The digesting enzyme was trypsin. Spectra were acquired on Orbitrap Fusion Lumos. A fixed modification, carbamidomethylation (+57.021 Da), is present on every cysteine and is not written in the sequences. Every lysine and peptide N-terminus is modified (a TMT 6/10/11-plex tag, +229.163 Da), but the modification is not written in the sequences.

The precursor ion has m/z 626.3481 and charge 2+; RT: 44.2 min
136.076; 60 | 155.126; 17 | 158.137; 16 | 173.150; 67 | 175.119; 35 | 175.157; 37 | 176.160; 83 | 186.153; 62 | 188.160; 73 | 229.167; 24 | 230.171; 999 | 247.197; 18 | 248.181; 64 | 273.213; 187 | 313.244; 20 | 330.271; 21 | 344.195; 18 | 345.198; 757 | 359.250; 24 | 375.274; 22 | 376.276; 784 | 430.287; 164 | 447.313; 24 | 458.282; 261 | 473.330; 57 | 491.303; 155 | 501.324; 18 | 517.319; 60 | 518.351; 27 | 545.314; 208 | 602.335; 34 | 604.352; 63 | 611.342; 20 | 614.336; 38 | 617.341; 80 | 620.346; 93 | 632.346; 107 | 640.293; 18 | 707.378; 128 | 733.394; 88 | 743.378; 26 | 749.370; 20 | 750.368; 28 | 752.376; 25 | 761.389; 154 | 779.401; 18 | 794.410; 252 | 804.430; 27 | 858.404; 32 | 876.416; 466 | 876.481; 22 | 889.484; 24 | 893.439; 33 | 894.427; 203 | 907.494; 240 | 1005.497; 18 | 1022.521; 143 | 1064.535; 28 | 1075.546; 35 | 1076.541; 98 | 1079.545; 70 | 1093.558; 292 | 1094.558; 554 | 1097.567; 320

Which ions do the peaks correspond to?
376.276,y(1) +K
491.303,y(2) +D
620.346,y(3) +E
707.378,y(4) +S
794.410,y(5) +S
907.494,y(6) +L
345.198,b(1) +D
458.282,b(2) +L
545.314,b(3) +S
632.346,b(4) +S
761.389,b(5) +E
876.416,b(6) +D
359.250,y(1)-NH3
602.335,y(3)-H2O
889.484,y(6)-H2O
614.336,b(4)-H2O
743.378,b(5)-H2O
858.404,b(6)-H2O
430.287,a(2)
517.319,a(3)
604.352,a(4)
733.394,a(5)
617.341,prec-H2O++
230.171,cleaved tag

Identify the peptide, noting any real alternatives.
DLSSEDK [0.99]

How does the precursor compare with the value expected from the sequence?
The m/z calculates to 626.3453, so the error is +4.5 ppm.